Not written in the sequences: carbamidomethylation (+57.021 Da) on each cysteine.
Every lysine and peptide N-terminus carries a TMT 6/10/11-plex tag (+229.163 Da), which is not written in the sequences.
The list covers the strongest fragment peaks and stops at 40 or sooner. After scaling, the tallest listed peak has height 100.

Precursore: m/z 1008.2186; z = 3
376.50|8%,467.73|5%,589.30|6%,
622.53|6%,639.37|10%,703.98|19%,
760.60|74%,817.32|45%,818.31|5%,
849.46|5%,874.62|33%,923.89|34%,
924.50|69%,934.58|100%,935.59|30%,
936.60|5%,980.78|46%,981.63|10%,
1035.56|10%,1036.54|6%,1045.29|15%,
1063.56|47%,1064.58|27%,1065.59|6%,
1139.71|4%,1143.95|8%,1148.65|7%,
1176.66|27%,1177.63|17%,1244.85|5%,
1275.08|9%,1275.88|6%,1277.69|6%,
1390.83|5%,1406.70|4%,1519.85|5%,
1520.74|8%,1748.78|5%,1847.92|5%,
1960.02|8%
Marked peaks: 622.53 is y3 | 934.58 is y6 | 467.73 is y6^2 | 1063.56 is y7 | 1176.66 is y8 | 1390.83 is y10 | 1143.95 is y18^2 | 589.30 is b3 | 849.46 is b5 | 1035.56 is b7 | 1148.65 is b8 | 1277.69 is b9 | 639.37 is b9^2 | 1406.70 is b10 | 703.98 is b10^2 | 1519.85 is b11 | 760.60 is b11^2 | 817.32 is b12^2 | 874.62 is b13^2 | 923.89 is b14^2 | 1960.02 is b15 | 980.78 is b15^2 | 1045.29 is b16^2 | 1275.08 is b20^2 | 935.59 is y6 iso1 | 1036.54 is b7 iso1 | 1064.58 is y7 iso1 | 1177.63 is y8 iso1
Likeliest peptide: EVMFLGELEEILDVIEPSQFVK
Confidence: 99%
Share of listed intensity explained: 82%; Backbone bonds with an ion: 15 of 21; Protein: Serine/threonine-protein phosphatase 2A 56 kDa regulatory subunit epsilon isoform (PPP2R5E, Q16537); Species: Homo sapiens; Residues whose order the peaks leave open: E1-M3, G6-E7, P17-Q19, V21-K22

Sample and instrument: The biological material was derived from Homo sapiens. Peptides were generated by digestion with trypsin. Fragmentation: CID; instrument: Orbitrap Fusion Lumos. Fragment m/z values are accurate only to about 0.5.